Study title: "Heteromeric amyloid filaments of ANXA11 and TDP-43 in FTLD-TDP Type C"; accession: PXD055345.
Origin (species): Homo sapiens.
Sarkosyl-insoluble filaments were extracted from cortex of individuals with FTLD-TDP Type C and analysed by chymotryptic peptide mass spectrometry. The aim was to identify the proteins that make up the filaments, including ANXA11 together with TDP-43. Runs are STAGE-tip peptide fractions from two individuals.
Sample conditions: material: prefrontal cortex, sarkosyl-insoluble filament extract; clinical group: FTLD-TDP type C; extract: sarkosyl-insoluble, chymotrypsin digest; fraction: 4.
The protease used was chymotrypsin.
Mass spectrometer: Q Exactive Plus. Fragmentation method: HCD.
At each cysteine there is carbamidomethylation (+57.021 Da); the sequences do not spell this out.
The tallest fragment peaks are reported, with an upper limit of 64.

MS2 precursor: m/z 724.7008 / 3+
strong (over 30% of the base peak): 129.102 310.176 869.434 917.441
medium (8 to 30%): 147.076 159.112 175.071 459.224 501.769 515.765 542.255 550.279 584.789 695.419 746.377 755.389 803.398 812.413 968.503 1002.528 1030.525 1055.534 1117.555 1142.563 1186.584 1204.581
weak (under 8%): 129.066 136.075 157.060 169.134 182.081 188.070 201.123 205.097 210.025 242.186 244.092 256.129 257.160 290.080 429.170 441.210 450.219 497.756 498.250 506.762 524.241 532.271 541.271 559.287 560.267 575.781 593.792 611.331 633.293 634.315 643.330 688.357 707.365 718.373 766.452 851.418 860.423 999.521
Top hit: SSSSGRAIGGGLSSVGGGSSTIKY
P(correct): 99%
Chemical formula: C89H150N28O35; Calculated monoisotopic mass: 2171.0818 Da; Error: -0.6 ppm; Intensity explained: 67%; Backbone bonds with an ion: 14 of 23
Identified fragments:
mz,ion
136.075,imm Y
147.076,a2
157.060,b2-H2O
175.071,b2
182.081,y1
201.123,LS internal
242.186,IK internal
244.092,b3-H2O
310.176,y2
450.219,b11-H2O(2+)
459.224,b11(2+)
506.762,b12-H2O(2+)
515.765,b12(2+)
550.279,b13-H2O(2+)
559.287,b13(2+)
593.792,b14-H2O(2+)
633.293,b7
643.330,b15-H2O(2+)
746.377,b8
755.389,y7
803.398,b9
812.413,y8
851.418,y9-H2O
860.423,b10
869.434,y9
917.441,b11
968.503,y10
999.521,y22(2+)
1002.528,a12
1030.525,b12
1055.534,y11
1117.555,b13
1142.563,y12
1186.584,b14-H2O
1204.581,b14